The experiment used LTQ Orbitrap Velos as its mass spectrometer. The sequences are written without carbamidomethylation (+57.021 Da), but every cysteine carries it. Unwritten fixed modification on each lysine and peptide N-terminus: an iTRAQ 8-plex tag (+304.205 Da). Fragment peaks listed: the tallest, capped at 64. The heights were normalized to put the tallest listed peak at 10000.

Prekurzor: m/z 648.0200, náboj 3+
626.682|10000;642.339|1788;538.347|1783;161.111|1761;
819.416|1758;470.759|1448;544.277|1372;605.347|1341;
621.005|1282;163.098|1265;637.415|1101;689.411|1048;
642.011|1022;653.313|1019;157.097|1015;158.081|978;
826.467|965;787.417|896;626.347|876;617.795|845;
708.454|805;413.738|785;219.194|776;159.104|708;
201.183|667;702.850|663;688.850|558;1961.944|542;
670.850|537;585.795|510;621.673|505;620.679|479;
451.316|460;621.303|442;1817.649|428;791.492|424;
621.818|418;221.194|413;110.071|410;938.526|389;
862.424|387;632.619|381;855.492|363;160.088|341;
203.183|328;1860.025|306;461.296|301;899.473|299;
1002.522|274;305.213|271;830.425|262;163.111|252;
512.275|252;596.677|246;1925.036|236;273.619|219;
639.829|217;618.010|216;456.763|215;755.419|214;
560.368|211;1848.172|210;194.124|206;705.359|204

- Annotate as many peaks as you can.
  y1 451.316
y2 538.347
y3 637.415
y4 708.454
y5 855.492
y6 1002.522
b2 461.296
b3 560.368
b4 689.411
b5 826.467
b5^2 413.738
b6^2 470.759
b7^2 544.277
b8^2 617.795
b9^2 653.313
b10^2 702.850
y5-CH4SO 791.492
y6-CH4SO 938.526
prec-CH4SO^3 626.682
prec-H2O^3 642.011
prec-NH3^3 642.339
Imm-H 110.071
whole tag 305.213

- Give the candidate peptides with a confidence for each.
  GVVEHNM[+15.9949]M[+15.9949]AVSK
Reliability: 0.99
Could also be: nothing close

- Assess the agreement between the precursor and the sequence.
  Computed m/z 648.0164, giving +5.6 ppm error.

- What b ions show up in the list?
  b2, b3, b4, b5, b6, b7, b8, b9 and b10.

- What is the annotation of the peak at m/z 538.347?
  m/z 538.347 is assigned as y2, that is, the last 2 residues (SK), charge 1+.